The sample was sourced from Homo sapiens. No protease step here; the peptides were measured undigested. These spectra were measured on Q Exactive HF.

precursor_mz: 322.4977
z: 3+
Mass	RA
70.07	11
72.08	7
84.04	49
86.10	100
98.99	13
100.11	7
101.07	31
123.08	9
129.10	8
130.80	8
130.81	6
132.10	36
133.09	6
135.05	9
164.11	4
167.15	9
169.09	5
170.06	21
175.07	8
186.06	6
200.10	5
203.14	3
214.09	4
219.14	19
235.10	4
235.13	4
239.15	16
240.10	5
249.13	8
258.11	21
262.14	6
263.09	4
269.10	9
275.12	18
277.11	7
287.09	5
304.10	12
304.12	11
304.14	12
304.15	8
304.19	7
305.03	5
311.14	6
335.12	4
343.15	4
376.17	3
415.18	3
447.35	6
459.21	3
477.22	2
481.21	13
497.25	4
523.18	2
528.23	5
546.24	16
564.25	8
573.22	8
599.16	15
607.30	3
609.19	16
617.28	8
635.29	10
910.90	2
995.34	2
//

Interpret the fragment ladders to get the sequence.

Taking the precursor at m/z 322.4977 with its charge of 3+, we get a neutral mass of 964.471 Da.

For the b series, read from the N-terminus and start from a proton (1.007):
b2 275.12: +274.11 = tentatively H + H
b3 376.17: +101.05 = T
b4 477.22: +101.05 = T
b5 564.25: +87.03 = S
b6 635.29: +71.04 = A
Gap between the last b ion and the whole peptide (MH+, less water): 312.18 = a stretch of undetermined residues

These steps get as far as [gap 274.11]TTSA[gap 312.18], leaving the gaps open.

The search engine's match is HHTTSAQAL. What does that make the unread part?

274.11 = HH (calculated 274.118)
312.18 = QAL (calculated 312.180)
The whole peptide comes to 964.473 Da, against 964.471 measured.

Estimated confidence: 0.99
Identified fragments: Q-NH3 immonium at 84.04, L/I immonium at 86.10, Q immonium at 101.07, y1 at 132.10, y2 at 203.14, b2 at 275.12, b3 at 376.17, b4-H2O at 459.21, b4 at 477.22, b5-H2O at 546.24, b5 at 564.25, a6 at 607.30, b6-H2O at 617.28, b6 at 635.29